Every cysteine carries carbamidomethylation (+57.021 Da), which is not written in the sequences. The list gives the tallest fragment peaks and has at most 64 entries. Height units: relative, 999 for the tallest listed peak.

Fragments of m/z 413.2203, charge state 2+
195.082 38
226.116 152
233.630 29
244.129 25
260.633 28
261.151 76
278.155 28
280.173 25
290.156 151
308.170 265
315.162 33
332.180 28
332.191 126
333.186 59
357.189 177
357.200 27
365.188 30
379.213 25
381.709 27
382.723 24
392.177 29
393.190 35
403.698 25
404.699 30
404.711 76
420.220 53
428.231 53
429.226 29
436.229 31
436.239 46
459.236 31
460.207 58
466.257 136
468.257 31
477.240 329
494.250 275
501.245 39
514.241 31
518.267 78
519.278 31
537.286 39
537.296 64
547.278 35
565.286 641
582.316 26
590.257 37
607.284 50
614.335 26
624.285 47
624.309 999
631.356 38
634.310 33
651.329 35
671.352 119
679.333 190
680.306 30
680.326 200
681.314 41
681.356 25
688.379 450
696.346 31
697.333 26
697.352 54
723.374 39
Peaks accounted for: 261.15 y2, 332.19 y3, 518.27 y4, 631.36 y5, 688.38 y6, 308.17 b3, 494.25 b4, 565.29 b5, 679.33 b6, 244.13 y2-NH3, 315.16 y3-NH3, 501.25 y4-NH3, 614.34 y5-NH3, 671.35 y6-NH3, 290.16 b3-H2O, 547.28 b5-H2O, 280.17 a3, 466.26 a4, 404.71 precursor-NH3^2+, 357.19 GLW internal, 428.23 GLWA internal
Possible peptides:
  HGLWANK, 99%
Modified residues: none | Calculated monoisotopic mass: 824.4293 Da | Precursor error: -4.0 ppm | Share of listed intensity explained: 50% | Backbone bonds with an ion: 6 of 6 | Protein: Desulfoferrodoxin ferrous iron-binding domain-containing protein (NEF87_000309, A0ABY6HNF0) | Position in protein: 117-123 | Taxon: Candidatus Lokiarchaeum | Neutral mass: 824.426 Da | Residues whose order the peaks leave open: none

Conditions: The biological source of the sample is Candidatus Lokiarchaeum ossiferum. Experimental condition: material: formaldehyde-crosslinked cell lysate; treatment: IgG beads (control); extract: immunoprecipitation, on-bead digest. Proteins were proteolysed with trypsin. Spectrometer: timsTOF HT.